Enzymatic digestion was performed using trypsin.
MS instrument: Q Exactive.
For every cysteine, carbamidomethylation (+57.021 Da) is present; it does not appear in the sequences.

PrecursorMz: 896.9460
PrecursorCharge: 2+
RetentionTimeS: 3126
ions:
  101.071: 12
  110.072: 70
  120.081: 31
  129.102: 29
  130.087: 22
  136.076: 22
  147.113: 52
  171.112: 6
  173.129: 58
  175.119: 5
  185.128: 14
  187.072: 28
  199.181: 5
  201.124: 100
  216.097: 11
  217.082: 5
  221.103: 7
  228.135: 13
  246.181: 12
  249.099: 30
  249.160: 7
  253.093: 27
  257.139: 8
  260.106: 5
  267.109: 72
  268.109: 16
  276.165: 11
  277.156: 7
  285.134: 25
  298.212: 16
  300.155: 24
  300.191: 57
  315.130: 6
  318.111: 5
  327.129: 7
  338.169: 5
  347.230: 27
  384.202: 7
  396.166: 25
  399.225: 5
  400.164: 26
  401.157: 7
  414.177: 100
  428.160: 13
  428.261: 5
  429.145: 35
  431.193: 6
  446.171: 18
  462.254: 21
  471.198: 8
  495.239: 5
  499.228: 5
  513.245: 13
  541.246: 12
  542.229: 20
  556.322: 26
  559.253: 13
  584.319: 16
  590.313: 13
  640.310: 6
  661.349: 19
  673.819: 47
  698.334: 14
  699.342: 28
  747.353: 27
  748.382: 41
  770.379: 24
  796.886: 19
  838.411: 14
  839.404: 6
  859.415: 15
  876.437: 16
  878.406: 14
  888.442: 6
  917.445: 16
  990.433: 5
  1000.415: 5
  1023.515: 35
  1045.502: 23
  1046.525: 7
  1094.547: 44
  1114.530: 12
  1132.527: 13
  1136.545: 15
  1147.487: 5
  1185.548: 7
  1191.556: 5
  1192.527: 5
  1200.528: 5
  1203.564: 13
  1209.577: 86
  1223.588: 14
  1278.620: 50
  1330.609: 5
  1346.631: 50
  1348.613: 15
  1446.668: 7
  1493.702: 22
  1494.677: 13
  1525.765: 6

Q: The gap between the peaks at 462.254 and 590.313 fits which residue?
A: The distance between the peaks is 128.059, which fits the residue mass of glutamine (Q), 128.059.

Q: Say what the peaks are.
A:
mz,ion
147.11,y1+
246.18,y2+
347.23,y3+
462.25,y4+
590.31,y5+
661.35,y6+
748.38,y7+
876.44,y8+
1023.52,y9+
1094.55,y10+
1209.58,y11+
1346.63,y12+
673.82,y12++
1493.70,y13+
747.35,y13++
796.89,y14++
201.12,b2+
300.19,b3+
584.32,b5+
699.34,b6+
770.38,b7+
917.45,b8+
1045.50,b9+
1132.53,b10+
1203.56,b11+
1446.67,b13+
129.10,y1-H2O+
130.09,y1-NH3+
859.42,y8-NH3+
1191.56,y11-H2O+
1192.53,y11-NH3+
1114.53,b10-H2O+
1185.55,b11-H2O+
173.13,a2+
556.32,a5+
888.44,parent-NH3++
187.07,internal DA
216.10,internal QS
217.08,internal DT
253.09,internal HD
257.14,internal FH-CO
285.13,internal FH
315.13,internal AQD
384.20,internal VFH
400.16,internal FHD
471.20,internal FHDA
499.23,internal VFHD
101.07,imm(Q)
110.07,imm(H)
120.08,imm(F)

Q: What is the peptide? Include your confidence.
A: {"SIVFHDAFQSAQDTVK": "very high, 99%"}

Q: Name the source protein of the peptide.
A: Multifunctional 2',3'-cyclic-nucleotide 2'-phosphodiesterase/3'-nucleotidase/5'-nucleotidase (PV946_19580, A0AAP3YIN0), residues 842 to 857.

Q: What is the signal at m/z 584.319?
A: The peak at m/z 584.319 comes from b5+, that is, the first 5 residues (SIVFH), charge 1+.

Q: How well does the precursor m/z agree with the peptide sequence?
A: Since the calculated m/z is 896.9469, the error works out to -1.0 ppm.